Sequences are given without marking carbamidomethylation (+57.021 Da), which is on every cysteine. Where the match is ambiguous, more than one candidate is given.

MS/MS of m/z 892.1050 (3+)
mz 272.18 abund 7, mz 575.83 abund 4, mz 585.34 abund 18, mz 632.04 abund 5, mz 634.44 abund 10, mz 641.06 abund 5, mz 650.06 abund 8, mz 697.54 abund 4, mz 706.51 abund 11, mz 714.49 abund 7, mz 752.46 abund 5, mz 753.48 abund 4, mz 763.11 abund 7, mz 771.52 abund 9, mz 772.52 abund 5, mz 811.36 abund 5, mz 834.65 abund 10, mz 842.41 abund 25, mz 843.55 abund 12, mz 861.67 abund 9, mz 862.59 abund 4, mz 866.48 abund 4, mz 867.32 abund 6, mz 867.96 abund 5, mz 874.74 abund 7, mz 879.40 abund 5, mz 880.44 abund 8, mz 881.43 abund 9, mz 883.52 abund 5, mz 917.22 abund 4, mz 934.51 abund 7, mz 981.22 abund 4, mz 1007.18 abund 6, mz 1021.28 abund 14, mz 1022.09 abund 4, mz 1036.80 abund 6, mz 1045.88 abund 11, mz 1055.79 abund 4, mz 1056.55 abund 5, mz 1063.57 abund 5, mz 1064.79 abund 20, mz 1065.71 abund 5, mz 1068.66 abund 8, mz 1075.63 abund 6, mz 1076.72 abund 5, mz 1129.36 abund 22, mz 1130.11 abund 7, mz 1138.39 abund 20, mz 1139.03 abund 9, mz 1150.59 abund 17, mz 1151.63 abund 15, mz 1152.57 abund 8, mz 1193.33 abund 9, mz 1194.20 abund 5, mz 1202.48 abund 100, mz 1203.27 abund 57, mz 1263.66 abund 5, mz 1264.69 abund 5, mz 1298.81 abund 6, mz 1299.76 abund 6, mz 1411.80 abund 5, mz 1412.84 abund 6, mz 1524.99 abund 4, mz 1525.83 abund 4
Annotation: {"y3 +PVG": 272.18, "y6 +SFK": 634.44, "y7 +H": 771.52, "y8 +Y": 934.51, "y9 +E": 1063.57, "y10 +S": 1150.59, "y10(2+)": 575.83, "y11 +L": 1263.66, "y16(2+)": 917.22, "y17(2+) +Q": 981.22, "y18(2+) +E": 1045.88, "b5": 585.34, "b6 +E": 714.49, "b7 +Q": 842.41, "b9 +PE": 1068.66, "b11(2+) +TE": 650.06, "b12 +L": 1411.80, "b12(2+)": 706.51, "b13(2+) +L": 763.11, "b17(2+)": 1021.28, "b18(2+) +S": 1064.79, "b19(2+) +F": 1138.39, "b20(2+) +K": 1202.48, "b19-18(2+)": 1129.36, "b20-18(2+)": 1193.33, "y7+i": 772.52, "b7+i": 843.55, "y10+i": 1151.63, "y11+i": 1264.69}
Top hit: AREIDEQPETELLSEYHSFKPVG, near certain, 99%
Modified residues: none
Elemental formula: C118H180N30O41
Theoretical neutral mass: 2673.2922 Da
Precursor error: +0.4 ppm
Cleavages seen: 14 of 22
Termini: one end was not made by the enzyme
Order not shown by the fragments: A1-D5, P8-E9, T10-E11, P21-G23

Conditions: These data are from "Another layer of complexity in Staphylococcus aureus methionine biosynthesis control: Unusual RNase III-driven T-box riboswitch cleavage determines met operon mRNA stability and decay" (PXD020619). The specimen is from Staphylococcus aureus subsp. aureus str. Newman. Experimental condition: strain: Newman; material: cells; medium: chemically defined medium without methionine; treatment: methionine addition after methionine deprivation; dose: 10 mM methionine; time: 240 min after methionine addition; method: Orbitrap Elite, label-free. Digestion protease: trypsin. Frag. method: CID. The fragment scans are low resolution (about ±0.5 m/z).